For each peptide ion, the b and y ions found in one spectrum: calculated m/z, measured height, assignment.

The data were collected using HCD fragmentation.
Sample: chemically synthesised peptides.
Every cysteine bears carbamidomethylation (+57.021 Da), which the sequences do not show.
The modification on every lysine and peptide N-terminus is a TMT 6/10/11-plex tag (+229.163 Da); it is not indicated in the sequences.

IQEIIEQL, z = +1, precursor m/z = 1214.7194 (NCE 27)
343.254/23 b1
471.313/12 b2
600.355/32 b3
713.440/57 b4
826.524/60 b5
872.472/6 y7
955.566/52 b6
1083.625/100 b7

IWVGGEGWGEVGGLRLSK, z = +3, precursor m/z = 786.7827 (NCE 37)
343.254/100 b1
366.750/1 y4^2+
376.276/22 y1
423.292/2 y5^2+
451.803/3 y6^2+
463.308/22 y2
480.314/8 y7^2+
529.334/61 b2
529.848/41 y8^2+
576.392/24 y3
594.369/3 y9^2+
622.880/8 y10^2+
628.402/30 b3
685.423/12 b4
715.919/5 y11^2+
732.493/2 y4
742.445/9 b5
744.430/37 y12^2+
808.952/5 y13^2+
837.462/13 y14^2+
865.973/77 y15^2+
871.488/17 b6
891.978/5 b15^2+
902.598/5 y6
915.507/50 y16^2+
928.509/21 b7
948.520/2 b16^2+
959.620/12 y7
992.036/3 b17^2+
1008.547/92 y17^2+
1058.688/8 y8
1114.588/7 b8
1171.610/6 b9
1187.731/4 y9
1244.752/14 y10
1300.652/16 b10
1399.721/3 b11
1430.832/3 y11
1456.742/1 b12
1487.853/8 y12
1513.764/2 b13
1616.896/2 y13
1673.917/8 y14
1730.939/15 y15
1830.007/5 y16

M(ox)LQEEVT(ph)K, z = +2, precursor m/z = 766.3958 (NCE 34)
376.276/100 y1
377.206/35 b1
490.290/19 b2
618.348/14 b3
747.391/10 b4
876.433/11 b5
975.502/8 b6

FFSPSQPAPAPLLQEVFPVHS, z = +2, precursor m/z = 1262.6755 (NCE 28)
243.109/47 y2
342.177/1 y3
377.239/12 b1
439.230/100 y4
524.307/18 b2
586.298/38 y5
611.339/40 b3
685.367/12 y6
795.424/9 b5
814.409/7 y7
923.482/64 b6
942.468/6 y8
1020.535/2 b7
1055.552/5 y9
1074.560/2 y20^2+
1091.572/44 b8
1210.154/37 b20^2+
1259.662/36 b10
1265.689/16 y11
1336.726/2 y12
1433.779/16 y13
1469.799/7 b12
1582.883/6 b13
1601.869/14 y15
1710.942/2 b14
1839.984/3 b15
1939.053/3 b16

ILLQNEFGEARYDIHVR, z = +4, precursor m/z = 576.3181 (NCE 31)
175.119/10 y1
206.127/4 y3^2+
262.669/6 y4^2+
274.187/3 y2
343.254/16 b1
411.246/4 y3
454.902/4 y11^3+
456.338/82 b2
479.764/1 y7^2+
515.283/20 y8^2+
524.330/16 y4
569.422/77 b3
579.804/7 y9^2+
608.315/98 y10^2+
639.357/2 y5
681.849/100 y11^2+
697.481/37 b4
746.371/30 y12^2+
802.421/2 y6
803.392/60 y13^2+
811.524/12 b5
867.421/6 y14^2+
889.967/5 b13^2+
940.567/9 b6

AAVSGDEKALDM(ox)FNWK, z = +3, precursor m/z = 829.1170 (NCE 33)
301.207/25 b1
372.244/25 b2
376.276/29 y1
471.313/25 b3
558.345/8 b4
562.355/21 y2
608.851/17 b8^2+
644.369/25 b9^2+
676.398/17 y3
700.911/21 b10^2+
730.393/38 b6
758.425/100 b11^2+
813.958/4 y9^2+
831.942/4 b12^2+
859.436/8 b7
878.479/12 y10^2+
970.502/8 y5
1008.019/4 y13^2+

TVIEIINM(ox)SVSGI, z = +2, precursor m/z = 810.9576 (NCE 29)
132.102/9 y1
276.155/12 y3
543.370/9 b3
672.413/25 b4
785.497/69 b5
898.581/100 b6
1012.624/31 b7
1159.659/9 b8
1246.691/11 b9
1345.760/3 b10